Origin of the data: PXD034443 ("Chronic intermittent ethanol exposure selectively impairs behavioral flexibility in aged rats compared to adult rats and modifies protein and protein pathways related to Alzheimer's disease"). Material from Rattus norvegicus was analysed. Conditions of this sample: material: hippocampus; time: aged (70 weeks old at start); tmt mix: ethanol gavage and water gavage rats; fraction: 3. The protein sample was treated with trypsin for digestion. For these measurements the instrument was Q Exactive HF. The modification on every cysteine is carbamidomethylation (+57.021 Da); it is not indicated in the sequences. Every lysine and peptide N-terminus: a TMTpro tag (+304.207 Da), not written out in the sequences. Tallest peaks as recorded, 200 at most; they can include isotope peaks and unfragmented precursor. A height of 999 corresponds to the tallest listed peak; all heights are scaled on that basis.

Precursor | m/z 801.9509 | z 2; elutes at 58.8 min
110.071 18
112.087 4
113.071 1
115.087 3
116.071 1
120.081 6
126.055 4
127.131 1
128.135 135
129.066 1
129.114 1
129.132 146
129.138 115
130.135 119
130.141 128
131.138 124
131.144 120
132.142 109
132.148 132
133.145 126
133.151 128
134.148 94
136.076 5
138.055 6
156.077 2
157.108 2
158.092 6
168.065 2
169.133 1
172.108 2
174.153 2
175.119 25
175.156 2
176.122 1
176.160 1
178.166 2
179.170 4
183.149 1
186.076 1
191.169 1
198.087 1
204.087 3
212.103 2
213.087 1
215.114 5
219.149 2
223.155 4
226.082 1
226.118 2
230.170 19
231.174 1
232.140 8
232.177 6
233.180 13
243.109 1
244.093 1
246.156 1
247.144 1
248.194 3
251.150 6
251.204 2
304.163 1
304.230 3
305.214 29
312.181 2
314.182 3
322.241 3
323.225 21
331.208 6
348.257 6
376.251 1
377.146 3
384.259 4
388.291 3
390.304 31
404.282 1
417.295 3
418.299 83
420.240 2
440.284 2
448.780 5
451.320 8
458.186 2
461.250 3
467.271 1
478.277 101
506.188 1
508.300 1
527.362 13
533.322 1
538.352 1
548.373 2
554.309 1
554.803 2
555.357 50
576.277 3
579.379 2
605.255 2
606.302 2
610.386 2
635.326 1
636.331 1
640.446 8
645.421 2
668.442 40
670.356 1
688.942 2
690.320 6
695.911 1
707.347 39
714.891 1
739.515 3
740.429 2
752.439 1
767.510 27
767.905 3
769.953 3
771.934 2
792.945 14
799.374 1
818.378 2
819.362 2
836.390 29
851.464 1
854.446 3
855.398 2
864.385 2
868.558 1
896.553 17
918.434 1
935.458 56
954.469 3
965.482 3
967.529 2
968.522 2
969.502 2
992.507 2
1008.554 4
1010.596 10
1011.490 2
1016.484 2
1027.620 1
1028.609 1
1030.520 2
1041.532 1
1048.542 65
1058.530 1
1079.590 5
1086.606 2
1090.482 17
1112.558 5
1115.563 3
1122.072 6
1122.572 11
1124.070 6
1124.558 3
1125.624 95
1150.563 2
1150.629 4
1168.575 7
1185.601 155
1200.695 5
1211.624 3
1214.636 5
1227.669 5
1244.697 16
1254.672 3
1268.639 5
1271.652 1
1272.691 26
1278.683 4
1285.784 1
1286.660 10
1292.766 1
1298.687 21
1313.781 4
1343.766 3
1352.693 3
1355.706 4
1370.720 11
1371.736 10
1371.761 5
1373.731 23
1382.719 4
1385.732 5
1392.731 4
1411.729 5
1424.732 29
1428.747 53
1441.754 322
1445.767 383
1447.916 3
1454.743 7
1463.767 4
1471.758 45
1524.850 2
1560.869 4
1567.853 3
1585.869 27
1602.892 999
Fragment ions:
| m/z | ion |
|---|---|
| 175.119 | y1 +R |
| 232.140 | y2 +G |
| 331.208 | y3 +V |
| 478.277 | y4 +F |
| 707.347 | y6 +ND |
| 836.390 | y7 +E |
| 935.458 | y8 +V |
| 1048.542 | y9 +L |
| 1185.601 | y10 +H |
| 418.299 | b1 +L |
| 555.357 | b2 +H |
| 668.442 | b3 +L |
| 767.510 | b4 +V |
| 896.553 | b5 +E |
| 448.780 | b5(2+) |
| 1010.596 | b6 +N |
| 1125.624 | b7 +D |
| 1272.691 | b8 +F |
| 1371.761 | b9 +V |
| 714.891 | b10(2+) +G |
| 157.108 | y1-18 |
| 158.092 | y1-17 |
| 215.114 | y2-17 |
| 314.182 | y3-17 |
| 461.250 | y4-17 |
| 576.277 | y5-17 |
| 690.320 | y6-17 |
| 818.378 | y7-18 |
| 819.362 | y7-17 |
| 918.434 | y8-17 |
| 1168.575 | y10-17 |
| 554.309 | b7-18(2+) |
| 554.803 | b7-17(2+) |
| 1254.672 | b8-18 |
| 390.304 | a1 |
| 527.362 | a2 |
| 640.446 | a3 |
| 739.515 | a4 |
| 868.558 | a5 |
| 1244.697 | a8 |
| 1343.766 | a9 |
| 792.945 | parent-18(2+) |
| 1602.892 | parent |
| 304.163 | internal FVG |
| 377.146 | internal NDF |
| 458.186 | internal VEND |
| 506.188 | internal ENDF |
| 110.071 | immonium H |
| 112.087 | immonium R-17 |
| 120.081 | immonium F |
| 129.114 | immonium R |
| 305.214 | cleaved tag |
| 127.131 | reporter |
| 128.135 | reporter |
| 129.132 | reporter |
| 129.138 | reporter |
| 130.135 | reporter |
| 130.141 | reporter |
| 131.138 | reporter |
| 131.144 | reporter |
| 132.142 | reporter |
| 132.148 | reporter |
| 133.145 | reporter |
| 133.151 | reporter |
| 134.148 | reporter |
| 176.122 | y1 M+1 |
Possible identities: {"LHLVENDFVGR": "near certain, 99%"}
Modified residues: only the fixed ones | Chemical formula: C66[13C]7H116N18[15N]2O20 | Error: +1.4 ppm | Cleavages seen: 10 of 10 | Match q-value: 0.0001 | Precursor neutral mass: 1601.887 Da | Residues whose order the peaks leave open: none